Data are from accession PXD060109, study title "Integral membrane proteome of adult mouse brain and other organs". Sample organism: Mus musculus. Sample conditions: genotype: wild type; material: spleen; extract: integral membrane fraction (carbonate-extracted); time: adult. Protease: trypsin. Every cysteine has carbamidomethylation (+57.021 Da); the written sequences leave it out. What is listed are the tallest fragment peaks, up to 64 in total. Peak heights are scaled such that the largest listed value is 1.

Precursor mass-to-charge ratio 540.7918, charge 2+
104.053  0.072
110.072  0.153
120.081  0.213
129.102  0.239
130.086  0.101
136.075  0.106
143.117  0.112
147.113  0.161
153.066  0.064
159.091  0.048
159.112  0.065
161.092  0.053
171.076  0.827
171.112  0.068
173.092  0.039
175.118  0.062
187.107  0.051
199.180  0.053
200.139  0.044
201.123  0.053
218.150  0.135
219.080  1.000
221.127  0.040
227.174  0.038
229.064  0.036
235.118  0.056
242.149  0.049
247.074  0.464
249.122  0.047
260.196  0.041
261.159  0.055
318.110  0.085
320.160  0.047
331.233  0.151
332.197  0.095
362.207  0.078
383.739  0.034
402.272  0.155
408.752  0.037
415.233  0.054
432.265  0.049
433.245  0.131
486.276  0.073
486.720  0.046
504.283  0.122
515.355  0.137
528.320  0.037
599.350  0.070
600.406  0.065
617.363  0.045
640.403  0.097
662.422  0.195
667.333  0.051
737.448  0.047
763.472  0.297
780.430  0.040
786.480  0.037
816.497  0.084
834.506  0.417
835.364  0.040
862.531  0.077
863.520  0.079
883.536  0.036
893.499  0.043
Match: DMATFLALAK
Confidence: 99%
Calculated monoisotopic mass: 1079.5685 Da
Mass error: +0.5 ppm
Share of listed intensity explained: 61%
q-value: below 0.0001
Residues whose order the peaks leave open: D1-M2
Fragment matches: 104.053 = imm. M; 120.081 = imm. F; 129.102 = y(1)-H2O; 130.086 = y(1)-NH3; 147.113 = y(1); 173.092 = internal-AT; 200.139 = y(2)-H2O; 201.123 = y(2)-NH3; 218.150 = y(2); 219.080 = a(2); 221.127 = internal-TF-CO; 229.064 = b(2)-H2O; 247.074 = b(2); 249.122 = internal-TF; 261.159 = internal-FL; 318.110 = b(3); 320.160 = internal-ATF; 331.233 = y(3); 332.197 = internal-FLA; 362.207 = internal-TFL; 402.272 = y(4); 408.752 = y(8)-H2O++; 433.245 = internal-ATFL; 515.355 = y(5); 662.422 = y(6); 763.472 = y(7); 816.497 = y(8)-H2O; 834.506 = y(8)